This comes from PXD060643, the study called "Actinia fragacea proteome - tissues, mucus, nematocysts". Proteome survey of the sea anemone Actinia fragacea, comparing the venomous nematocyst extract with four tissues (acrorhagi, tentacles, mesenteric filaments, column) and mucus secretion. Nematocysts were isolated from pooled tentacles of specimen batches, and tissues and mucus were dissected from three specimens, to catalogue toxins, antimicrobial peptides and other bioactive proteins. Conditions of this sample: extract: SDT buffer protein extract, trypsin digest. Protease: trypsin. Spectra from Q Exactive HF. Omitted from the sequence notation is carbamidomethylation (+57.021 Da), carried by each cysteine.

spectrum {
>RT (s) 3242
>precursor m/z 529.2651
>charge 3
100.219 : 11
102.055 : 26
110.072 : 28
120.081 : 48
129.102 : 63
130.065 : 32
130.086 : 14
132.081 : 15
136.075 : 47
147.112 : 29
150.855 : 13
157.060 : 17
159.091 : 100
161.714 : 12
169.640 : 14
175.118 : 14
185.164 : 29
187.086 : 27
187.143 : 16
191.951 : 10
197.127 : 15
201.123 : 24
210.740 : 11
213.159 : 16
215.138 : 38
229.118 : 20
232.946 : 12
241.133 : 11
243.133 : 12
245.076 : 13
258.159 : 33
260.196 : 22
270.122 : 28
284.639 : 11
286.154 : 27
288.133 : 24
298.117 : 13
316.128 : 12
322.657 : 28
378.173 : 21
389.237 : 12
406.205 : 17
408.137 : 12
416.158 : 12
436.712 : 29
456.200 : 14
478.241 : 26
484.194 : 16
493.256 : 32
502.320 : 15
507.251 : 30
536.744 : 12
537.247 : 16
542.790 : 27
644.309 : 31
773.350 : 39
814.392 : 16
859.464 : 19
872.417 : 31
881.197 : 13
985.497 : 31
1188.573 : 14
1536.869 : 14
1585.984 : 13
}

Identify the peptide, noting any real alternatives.
EWWVLVEHTSSGR 99%

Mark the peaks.
| m/z | ion |
|---|---|
| 175.118 | y1 +R |
| 406.205 | y4 +SSG |
| 507.251 | y5 +T |
| 644.309 | y6 +H |
| 322.657 | y6²⁺ |
| 773.350 | y7 +E |
| 872.417 | y8 +V |
| 436.712 | y8²⁺ |
| 985.497 | y9 +L |
| 493.256 | y9²⁺ |
| 542.790 | y10²⁺ +V |
| 316.128 | b2 +EW |
| 378.173 | y7-H2O²⁺ |
| 298.117 | b2-H2O |
| 484.194 | b3-H2O |
| 102.055 | a1 |
| 288.133 | a2 |
| 110.072 | imm(H) |
| 159.091 | imm(W) |

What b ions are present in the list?
b2.

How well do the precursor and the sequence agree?
Calc. m/z 529.2634, error +3.1 ppm.

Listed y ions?
y1, y4, y5, y6, y7, y8, y9 and y10.

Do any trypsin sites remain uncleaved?
Count: 0.